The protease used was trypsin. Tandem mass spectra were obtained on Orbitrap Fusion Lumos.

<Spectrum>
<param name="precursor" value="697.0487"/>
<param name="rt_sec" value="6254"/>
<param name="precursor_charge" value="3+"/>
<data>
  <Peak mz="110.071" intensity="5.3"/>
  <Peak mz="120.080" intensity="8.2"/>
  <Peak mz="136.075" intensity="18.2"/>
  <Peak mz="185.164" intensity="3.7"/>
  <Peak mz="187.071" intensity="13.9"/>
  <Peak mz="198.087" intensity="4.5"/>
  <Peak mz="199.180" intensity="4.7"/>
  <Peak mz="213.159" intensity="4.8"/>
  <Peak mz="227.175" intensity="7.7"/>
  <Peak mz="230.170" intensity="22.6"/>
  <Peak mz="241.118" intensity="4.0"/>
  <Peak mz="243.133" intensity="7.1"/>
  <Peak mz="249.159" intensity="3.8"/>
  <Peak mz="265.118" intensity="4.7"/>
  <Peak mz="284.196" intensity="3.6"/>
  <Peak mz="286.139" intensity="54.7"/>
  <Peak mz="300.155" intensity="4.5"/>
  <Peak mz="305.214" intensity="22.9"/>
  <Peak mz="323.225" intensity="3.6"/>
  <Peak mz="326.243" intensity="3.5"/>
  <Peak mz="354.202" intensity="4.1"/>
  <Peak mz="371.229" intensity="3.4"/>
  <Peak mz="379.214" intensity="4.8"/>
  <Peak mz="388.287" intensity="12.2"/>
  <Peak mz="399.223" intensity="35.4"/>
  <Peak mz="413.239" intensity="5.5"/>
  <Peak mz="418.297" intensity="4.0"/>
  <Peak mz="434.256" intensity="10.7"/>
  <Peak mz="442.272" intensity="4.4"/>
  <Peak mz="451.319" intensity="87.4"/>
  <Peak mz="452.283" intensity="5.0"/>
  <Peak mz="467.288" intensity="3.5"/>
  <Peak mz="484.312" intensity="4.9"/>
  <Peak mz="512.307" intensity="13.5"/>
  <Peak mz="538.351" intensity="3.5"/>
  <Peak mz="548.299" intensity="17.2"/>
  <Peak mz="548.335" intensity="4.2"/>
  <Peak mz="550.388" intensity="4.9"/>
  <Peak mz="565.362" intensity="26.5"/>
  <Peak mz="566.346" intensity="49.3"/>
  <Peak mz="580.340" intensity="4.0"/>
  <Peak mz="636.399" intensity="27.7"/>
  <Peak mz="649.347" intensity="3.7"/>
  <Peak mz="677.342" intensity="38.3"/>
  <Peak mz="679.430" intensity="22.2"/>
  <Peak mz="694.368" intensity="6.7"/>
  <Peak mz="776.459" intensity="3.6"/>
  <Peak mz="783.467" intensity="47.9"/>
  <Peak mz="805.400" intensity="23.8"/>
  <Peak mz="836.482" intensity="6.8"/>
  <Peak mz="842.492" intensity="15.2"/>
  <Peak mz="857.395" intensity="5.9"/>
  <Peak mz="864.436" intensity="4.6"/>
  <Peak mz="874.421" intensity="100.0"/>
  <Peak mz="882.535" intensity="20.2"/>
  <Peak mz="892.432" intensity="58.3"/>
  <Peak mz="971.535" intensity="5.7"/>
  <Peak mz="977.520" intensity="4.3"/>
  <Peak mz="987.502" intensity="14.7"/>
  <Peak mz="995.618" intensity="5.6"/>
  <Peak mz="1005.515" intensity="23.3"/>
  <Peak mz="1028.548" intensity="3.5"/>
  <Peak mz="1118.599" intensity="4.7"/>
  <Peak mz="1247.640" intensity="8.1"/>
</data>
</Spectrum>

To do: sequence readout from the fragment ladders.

The precursor is at m/z 697.0487, its charge is 3+, and its neutral mass is 2088.124 Da.

y series from the C-terminal end, starting value H2O + H+ (19.018):
y1 451.319: +432.301 = K(+304.21)
y2 566.346: +115.027 = D
y3 679.430: +113.084 = L/I
y4 842.492: +163.062 = Y
y5 971.535: +129.043 = E
The whole peptide (MH+) lies 1117.60 above the last y ion, matching a stretch of undetermined residues

b series from the N-terminal end, starting value H+ (1.007):
b1 434.256: +433.249 = E with the terminal +304.21
b2 548.299: +114.043 = N
b3 677.342: +129.043 = E
b4 805.400: +128.058 = Q
b5 892.432: +87.032 = S
b6 1005.515: +113.083 = L/I
b7 1118.599: +113.084 = L/I
b8 1247.640: +129.041 = E

For the matched peptide, (tmtpro)-ENEQSLLEYLDK(tmtpro), the calculated mass is 2088.124 Da. The mass differences alone cannot distinguish L from I.

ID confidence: near certain
Peak assignments: 136.075 = Imm-Y, 199.180 = internal LL-28, 227.175 = internal LL, 243.133 = internal LE, 305.214 = whole tag, 413.239 = y4-17^2, 434.256 = b1, 451.319 = y1, 548.299 = b2, 548.335 = y2-18, 566.346 = y2, 649.347 = a3, 677.342 = b3, 679.430 = y3, 805.400 = b4, 842.492 = y4, 864.436 = a5, 874.421 = b5-18, 892.432 = b5, 971.535 = y5, 977.520 = a6, 987.502 = b6-18, 1005.515 = b6, 1118.599 = b7, 1247.640 = b8